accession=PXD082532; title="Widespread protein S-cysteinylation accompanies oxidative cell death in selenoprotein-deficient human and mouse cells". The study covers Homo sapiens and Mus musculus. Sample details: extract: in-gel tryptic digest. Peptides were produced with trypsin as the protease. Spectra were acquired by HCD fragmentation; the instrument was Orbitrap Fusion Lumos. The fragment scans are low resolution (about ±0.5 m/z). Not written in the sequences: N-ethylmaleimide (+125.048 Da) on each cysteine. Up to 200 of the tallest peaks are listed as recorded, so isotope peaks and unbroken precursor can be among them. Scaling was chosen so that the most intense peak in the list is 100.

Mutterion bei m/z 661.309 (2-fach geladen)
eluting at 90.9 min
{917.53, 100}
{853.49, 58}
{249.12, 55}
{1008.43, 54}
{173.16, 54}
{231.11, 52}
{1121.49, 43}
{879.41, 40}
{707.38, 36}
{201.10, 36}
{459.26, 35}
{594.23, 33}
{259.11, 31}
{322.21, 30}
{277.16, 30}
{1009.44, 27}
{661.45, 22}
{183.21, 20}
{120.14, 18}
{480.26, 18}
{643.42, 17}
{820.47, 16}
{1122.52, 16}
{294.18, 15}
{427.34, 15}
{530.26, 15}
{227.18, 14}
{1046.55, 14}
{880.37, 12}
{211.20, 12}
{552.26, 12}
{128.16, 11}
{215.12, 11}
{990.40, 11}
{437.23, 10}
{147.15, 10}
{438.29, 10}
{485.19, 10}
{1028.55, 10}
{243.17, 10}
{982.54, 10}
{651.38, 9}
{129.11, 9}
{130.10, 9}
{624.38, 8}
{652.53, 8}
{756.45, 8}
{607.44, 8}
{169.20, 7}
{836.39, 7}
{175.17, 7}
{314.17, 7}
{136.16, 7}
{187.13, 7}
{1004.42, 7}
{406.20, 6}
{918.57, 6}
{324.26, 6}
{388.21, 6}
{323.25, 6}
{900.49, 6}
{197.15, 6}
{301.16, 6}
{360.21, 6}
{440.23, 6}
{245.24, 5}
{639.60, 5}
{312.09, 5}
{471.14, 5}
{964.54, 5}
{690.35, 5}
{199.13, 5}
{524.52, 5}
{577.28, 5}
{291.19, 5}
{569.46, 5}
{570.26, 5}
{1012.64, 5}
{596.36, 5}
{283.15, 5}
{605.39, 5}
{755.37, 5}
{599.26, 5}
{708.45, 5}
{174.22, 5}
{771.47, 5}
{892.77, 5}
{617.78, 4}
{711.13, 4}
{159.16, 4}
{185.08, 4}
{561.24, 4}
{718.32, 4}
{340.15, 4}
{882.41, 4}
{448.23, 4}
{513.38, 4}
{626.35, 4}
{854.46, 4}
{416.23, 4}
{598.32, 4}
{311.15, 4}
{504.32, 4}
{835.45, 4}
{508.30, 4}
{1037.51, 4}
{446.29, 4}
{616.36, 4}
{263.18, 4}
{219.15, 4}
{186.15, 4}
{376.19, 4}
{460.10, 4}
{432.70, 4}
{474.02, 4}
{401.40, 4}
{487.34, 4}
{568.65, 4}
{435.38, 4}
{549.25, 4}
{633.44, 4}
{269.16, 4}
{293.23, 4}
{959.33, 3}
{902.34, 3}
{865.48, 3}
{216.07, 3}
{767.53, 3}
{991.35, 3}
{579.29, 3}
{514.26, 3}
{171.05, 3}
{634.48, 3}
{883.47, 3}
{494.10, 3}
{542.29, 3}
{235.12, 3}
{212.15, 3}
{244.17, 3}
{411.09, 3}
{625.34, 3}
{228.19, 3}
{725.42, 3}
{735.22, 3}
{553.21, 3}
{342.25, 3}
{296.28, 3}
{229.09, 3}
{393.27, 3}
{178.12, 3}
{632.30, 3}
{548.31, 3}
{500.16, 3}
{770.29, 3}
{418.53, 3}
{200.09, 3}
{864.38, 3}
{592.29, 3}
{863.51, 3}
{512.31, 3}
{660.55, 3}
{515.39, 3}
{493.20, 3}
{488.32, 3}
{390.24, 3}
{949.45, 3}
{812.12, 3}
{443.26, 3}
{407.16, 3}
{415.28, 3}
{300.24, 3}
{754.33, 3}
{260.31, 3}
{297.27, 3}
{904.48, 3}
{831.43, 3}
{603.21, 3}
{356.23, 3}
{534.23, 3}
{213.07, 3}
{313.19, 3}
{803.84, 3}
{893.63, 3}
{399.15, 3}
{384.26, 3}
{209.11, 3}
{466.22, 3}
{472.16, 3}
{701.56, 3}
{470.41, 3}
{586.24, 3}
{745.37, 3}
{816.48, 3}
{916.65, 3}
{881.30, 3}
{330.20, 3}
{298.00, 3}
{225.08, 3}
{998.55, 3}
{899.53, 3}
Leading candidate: SIIECVDDFR - confident
Mods: only the fixed ones
Formula: C57H88N14O20S
Calculated monoisotopic mass: 1320.6020 Da
Bonds covered: 8 of 9
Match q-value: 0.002
Neutral mass: 1320.603 Da
Residues the ladder does not order: S1-I2
Matched peaks:
mz,ion
120.14,imm F
173.16,a2
175.17,y1
183.21,b2-H2O
201.10,b2
322.21,y2
415.28,a4
437.23,y3
443.26,b4
552.26,y4
553.21,y4 M+1
651.38,y5
879.41,y6
880.37,y6 M+1
990.40,y7-H2O
1008.43,y7
1009.44,y7 M+1
1121.49,y8
1122.52,y8 M+1